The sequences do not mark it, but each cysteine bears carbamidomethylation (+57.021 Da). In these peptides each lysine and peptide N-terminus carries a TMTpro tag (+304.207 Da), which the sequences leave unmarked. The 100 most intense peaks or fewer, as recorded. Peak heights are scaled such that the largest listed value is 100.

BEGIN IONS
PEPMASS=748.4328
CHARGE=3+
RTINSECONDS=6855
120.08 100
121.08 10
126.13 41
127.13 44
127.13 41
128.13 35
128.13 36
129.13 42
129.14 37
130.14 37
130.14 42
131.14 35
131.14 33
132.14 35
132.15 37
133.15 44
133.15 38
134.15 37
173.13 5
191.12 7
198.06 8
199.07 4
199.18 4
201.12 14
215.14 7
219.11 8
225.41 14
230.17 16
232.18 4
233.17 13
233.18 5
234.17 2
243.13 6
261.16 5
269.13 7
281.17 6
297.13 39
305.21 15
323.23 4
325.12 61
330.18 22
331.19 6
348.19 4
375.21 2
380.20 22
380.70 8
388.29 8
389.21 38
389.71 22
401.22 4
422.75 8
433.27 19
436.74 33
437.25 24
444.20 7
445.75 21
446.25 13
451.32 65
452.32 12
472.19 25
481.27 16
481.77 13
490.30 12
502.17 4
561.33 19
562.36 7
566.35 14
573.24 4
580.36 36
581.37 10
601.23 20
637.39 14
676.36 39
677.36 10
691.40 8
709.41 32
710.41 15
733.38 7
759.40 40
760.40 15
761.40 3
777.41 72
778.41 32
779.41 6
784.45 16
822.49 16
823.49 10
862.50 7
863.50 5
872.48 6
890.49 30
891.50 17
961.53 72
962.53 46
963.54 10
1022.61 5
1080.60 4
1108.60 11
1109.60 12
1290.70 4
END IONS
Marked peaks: 451.32 -> y1+ +K, 580.36 -> y2+ +E, 709.41 -> y3+ +E, 822.49 -> y4+ +L, 1022.61 -> y6+ +SL, 433.27 -> b1+ +Q, 490.30 -> b2+ +G, 561.33 -> b3+ +A, 676.36 -> b4+ +D, 777.41 -> b5+ +T, 890.49 -> b6+ +L, 961.53 -> b7+ +A, 1108.60 -> b8+ +F, 562.36 -> y2-H2O+, 691.40 -> y3-H2O+, 759.40 -> b5-H2O+, 872.48 -> b6-H2O+, 1290.70 -> b10-H2O+, 862.50 -> a6+, 1080.60 -> a8+, 173.13 -> internal-IS-CO, 191.12 -> internal-AF-CO, 201.12 -> internal-IS, 215.14 -> internal-TL, 219.11 -> internal-AF, 233.17 -> internal-FI-CO, 243.13 -> internal-LE, 261.16 -> internal-FI, 330.18 -> internal-FIS-H2O, 348.19 -> internal-FIS, 120.08 -> Imm-F, 305.21 -> tag ion, 126.13 -> reporter, 127.13 -> reporter, 127.13 -> reporter, 128.13 -> reporter, 128.13 -> reporter, 129.13 -> reporter, 129.14 -> reporter, 130.14 -> reporter, 130.14 -> reporter, 131.14 -> reporter, 131.14 -> reporter, 132.14 -> reporter, 132.15 -> reporter, 133.15 -> reporter, 133.15 -> reporter, 134.15 -> reporter, 121.08 -> Imm-F isotope, 234.17 -> internal-FI-CO isotope, 331.19 -> internal-FIS-H2O isotope, 452.32 -> y1+ isotope, 581.37 -> y2+ isotope, 677.36 -> b4+ isotope, 710.41 -> y3+ isotope, 760.40 -> b5-H2O+ isotope, 761.40 -> b5-H2O+ 2nd isotope, 778.41 -> b5+ isotope, 779.41 -> b5+ 2nd isotope, 823.49 -> y4+ isotope, 863.50 -> a6+ isotope, 891.50 -> b6+ isotope, 962.53 -> b7+ isotope, 963.54 -> b7+ 2nd isotope, 1109.60 -> b8+ isotope
Best hit: QGADTLAFISLLEEK
Est. probability: 99%
Chemical formula: C89[13C]14H169N19[15N]4O31; Theoretical neutral mass: 2242.2706 Da; Precursor mass error: +2.7 ppm; Bond coverage: 13 of 14; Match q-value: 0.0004

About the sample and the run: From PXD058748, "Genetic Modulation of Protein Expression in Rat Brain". The biological source of the sample is Rattus norvegicus. The sample: material: whole brain. Proteins were digested with trypsin. Spectra were recorded on Orbitrap Fusion using HCD fragmentation.